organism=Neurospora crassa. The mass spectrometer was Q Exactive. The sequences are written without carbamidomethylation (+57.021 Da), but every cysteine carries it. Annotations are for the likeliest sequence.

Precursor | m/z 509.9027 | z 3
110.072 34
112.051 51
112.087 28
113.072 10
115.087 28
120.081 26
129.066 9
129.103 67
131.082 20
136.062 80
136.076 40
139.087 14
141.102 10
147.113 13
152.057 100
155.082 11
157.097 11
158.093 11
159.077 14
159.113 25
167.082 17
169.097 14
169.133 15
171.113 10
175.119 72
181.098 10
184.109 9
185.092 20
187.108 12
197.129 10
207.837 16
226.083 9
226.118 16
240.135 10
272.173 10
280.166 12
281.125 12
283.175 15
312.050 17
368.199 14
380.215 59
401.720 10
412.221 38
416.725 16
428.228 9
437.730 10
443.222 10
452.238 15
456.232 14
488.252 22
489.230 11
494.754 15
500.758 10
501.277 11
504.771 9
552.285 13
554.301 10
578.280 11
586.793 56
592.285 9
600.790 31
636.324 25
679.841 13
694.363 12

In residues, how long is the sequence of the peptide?
13 residues.

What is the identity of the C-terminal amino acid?
R, that is, arginine.

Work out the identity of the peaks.
175.119 = y1 +R | 380.215 = y6++ | 437.730 = y7++ +D | 488.252 = y8++ +T | 552.285 = y9++ +Q | 159.077 = b2 +AS | 158.093 = y1-NH3 | 586.793 = y10-H3PO4++ | 636.324 = y11-H3PO4++ | 679.841 = y12-H3PO4++ | 240.135 = b3-H2O | 131.082 = a2 | 112.087 = immonium R-NH3

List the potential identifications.
ASVS(+79.97)QTDLNSNRR
Chance of being right: 98%
Runners-up: n/a

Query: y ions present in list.
y1, y6, y7, y8 and y9.

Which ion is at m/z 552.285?
Ion y9++ is the peak at m/z 552.285: the last 9 residues (QTDLNSNRR), charge 2+.